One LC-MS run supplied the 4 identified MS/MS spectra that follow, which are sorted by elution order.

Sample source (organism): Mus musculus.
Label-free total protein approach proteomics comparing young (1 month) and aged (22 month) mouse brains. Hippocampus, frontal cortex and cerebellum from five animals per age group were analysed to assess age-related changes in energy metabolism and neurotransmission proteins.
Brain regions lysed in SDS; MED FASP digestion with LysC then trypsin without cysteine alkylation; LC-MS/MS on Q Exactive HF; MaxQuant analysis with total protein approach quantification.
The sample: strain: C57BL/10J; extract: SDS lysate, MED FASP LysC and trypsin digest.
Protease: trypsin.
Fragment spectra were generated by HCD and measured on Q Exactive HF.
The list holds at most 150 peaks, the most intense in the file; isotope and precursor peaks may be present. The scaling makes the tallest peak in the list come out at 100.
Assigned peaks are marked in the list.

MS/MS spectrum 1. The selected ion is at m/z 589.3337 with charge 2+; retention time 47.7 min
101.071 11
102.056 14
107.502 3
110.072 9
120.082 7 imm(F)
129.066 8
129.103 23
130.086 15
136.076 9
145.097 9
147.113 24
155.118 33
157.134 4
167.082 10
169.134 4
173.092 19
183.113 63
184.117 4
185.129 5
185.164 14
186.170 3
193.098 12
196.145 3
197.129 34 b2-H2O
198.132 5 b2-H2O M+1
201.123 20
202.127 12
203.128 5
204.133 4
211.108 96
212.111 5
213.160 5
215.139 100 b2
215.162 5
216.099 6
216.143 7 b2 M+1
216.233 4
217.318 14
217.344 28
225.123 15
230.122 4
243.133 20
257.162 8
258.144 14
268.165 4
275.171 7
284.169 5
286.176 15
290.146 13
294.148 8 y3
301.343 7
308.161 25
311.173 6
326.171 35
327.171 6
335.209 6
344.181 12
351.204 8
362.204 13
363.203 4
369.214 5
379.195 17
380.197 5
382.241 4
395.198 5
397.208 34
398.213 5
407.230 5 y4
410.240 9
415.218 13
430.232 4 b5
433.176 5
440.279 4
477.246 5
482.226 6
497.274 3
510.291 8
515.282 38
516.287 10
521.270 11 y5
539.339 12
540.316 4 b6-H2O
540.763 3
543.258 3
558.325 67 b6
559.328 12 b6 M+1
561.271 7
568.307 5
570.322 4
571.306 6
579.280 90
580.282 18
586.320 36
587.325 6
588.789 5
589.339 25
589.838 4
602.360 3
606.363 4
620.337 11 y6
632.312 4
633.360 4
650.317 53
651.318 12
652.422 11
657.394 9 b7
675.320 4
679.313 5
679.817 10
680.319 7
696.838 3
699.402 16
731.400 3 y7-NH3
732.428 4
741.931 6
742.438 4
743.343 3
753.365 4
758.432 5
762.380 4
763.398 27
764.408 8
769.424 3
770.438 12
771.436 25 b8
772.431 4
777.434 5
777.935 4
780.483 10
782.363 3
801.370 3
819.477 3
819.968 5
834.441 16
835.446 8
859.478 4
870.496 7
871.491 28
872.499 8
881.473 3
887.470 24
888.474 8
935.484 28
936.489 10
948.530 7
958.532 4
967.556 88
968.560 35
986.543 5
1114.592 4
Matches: {"TISAGKVNLGAF": "highly likely"}
Chemical formula: C53H88N14O16; Bond coverage: 6 of 11; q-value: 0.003; Protein match: COP9 signalosome complex subunit 5 (Cops5, O35864); Location: 175-186; Precursor neutral mass: 1176.653 Da; Termini: one end was not made by the enzyme

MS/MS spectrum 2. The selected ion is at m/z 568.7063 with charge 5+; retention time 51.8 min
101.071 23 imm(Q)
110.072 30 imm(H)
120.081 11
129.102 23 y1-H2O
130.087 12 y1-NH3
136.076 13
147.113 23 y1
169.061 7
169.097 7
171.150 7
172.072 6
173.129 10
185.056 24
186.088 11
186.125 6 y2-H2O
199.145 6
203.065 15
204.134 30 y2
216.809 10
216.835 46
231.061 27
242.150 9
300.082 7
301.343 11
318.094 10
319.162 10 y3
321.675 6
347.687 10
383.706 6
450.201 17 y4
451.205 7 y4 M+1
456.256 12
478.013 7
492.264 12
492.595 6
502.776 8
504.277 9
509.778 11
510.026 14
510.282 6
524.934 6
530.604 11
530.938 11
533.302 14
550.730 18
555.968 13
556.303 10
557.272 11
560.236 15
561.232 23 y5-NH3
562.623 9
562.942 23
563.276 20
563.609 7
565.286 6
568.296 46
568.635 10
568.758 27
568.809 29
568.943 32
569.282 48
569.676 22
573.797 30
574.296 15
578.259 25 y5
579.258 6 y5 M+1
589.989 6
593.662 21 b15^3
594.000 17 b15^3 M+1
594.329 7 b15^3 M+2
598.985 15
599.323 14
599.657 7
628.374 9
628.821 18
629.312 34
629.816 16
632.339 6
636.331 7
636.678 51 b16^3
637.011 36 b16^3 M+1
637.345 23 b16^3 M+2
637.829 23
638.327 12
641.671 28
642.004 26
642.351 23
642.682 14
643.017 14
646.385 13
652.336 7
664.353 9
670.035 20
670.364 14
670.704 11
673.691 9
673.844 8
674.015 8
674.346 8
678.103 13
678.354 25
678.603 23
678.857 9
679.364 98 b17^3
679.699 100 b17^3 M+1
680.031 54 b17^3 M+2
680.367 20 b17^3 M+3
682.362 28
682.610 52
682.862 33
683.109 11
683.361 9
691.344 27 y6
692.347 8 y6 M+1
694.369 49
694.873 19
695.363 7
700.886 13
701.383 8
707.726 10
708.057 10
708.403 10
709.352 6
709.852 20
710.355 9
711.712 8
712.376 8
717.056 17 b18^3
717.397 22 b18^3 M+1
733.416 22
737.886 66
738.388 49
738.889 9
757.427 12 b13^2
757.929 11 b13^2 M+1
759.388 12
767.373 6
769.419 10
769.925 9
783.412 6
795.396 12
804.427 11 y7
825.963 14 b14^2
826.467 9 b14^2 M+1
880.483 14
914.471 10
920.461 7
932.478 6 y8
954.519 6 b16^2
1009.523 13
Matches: {"LPERLVHSRPLSQHQEQILQMN[+0.9840]GK": "highly likely"}
Chemical formula: C122H203N39O37S; Bond coverage: 11 of 23; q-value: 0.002; Protein match: Protein piccolo (Pclo, Q9QYX7); Location: 4391-4414; Precursor neutral mass: 2838.495 Da

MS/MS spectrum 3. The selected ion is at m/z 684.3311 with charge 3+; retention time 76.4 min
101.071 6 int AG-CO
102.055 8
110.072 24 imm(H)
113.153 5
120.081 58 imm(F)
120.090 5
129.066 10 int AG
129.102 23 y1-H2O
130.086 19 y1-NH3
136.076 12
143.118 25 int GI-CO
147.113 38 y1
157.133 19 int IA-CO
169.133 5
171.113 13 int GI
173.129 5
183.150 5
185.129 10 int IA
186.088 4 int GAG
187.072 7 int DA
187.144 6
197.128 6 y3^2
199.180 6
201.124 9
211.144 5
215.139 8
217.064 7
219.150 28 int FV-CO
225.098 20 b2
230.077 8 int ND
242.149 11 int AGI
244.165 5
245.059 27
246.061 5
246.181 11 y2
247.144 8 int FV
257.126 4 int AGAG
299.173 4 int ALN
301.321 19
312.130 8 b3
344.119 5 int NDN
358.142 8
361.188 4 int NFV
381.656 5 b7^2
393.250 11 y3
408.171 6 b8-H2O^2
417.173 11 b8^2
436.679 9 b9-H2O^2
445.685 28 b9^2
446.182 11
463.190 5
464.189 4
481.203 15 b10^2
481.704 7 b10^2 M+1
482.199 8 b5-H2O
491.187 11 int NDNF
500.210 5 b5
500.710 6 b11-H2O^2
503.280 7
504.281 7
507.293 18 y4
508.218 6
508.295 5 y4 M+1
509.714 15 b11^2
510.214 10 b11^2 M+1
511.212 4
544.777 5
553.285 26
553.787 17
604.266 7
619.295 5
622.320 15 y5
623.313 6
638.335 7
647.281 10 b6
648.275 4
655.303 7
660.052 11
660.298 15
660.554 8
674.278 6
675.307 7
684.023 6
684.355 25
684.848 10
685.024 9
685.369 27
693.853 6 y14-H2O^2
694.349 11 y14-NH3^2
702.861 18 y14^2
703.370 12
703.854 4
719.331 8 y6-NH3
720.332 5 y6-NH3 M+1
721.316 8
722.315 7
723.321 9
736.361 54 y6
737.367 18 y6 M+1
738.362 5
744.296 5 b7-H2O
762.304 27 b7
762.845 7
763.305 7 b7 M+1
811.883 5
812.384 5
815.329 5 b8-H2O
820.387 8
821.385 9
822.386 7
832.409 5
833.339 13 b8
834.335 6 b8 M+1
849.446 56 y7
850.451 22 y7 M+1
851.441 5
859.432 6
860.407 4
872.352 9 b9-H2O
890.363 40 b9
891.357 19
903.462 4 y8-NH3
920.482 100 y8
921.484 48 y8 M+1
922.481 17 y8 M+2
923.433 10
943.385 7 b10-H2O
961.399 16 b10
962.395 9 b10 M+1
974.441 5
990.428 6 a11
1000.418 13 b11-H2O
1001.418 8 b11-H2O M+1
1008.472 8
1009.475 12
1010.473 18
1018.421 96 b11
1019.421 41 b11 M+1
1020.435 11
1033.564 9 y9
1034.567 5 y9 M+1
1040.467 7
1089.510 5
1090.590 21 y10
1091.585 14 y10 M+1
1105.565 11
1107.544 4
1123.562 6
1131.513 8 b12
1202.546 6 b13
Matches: {"SHSSTFDAGAGIALNDNFVK": "almost certain"}
Chemical formula: C89H135N25O31; Bond coverage: 17 of 19; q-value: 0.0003; Precursor neutral mass: 2049.971 Da; Termini: one end was not made by the enzyme

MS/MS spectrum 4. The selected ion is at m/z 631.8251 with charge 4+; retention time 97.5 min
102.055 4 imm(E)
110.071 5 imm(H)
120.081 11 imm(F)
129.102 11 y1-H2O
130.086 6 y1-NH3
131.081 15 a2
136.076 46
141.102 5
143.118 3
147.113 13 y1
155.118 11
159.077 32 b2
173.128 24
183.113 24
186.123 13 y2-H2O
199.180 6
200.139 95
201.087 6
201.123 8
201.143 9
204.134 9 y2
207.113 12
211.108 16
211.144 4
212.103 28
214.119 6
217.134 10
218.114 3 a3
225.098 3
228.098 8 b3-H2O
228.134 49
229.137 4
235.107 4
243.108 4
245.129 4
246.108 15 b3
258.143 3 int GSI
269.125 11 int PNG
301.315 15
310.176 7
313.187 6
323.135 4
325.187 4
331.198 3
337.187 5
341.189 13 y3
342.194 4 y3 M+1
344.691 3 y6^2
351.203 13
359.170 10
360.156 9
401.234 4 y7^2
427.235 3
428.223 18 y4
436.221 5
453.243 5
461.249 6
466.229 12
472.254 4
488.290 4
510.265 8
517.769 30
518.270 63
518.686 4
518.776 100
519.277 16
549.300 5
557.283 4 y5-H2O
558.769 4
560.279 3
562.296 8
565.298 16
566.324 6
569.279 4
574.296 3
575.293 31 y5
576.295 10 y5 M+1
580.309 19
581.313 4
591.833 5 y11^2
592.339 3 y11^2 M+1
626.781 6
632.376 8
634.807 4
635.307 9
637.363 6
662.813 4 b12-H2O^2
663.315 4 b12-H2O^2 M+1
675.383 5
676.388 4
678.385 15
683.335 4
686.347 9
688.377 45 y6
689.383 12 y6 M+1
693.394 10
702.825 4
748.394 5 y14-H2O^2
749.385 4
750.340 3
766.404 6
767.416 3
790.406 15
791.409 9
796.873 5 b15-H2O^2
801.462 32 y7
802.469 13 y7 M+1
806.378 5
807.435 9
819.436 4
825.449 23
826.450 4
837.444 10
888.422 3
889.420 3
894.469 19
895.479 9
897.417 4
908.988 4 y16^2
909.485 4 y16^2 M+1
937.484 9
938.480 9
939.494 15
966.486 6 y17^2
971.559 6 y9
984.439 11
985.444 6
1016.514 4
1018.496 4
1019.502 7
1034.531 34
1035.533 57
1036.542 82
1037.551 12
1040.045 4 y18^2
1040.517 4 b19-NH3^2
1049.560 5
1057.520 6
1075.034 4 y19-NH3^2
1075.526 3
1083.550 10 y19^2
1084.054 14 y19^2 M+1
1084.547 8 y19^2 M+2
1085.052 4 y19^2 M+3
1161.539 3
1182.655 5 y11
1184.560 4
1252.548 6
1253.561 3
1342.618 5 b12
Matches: {"TGSISFDFRTTEPNGLILFSHGK": "almost certain"}
Chemical formula: C114H174N30O35; Bond coverage: 15 of 22; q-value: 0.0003; Protein match: Neurexin-1 (Nrxn1, Q9CS84); Location: 508-530; Precursor neutral mass: 2523.271 Da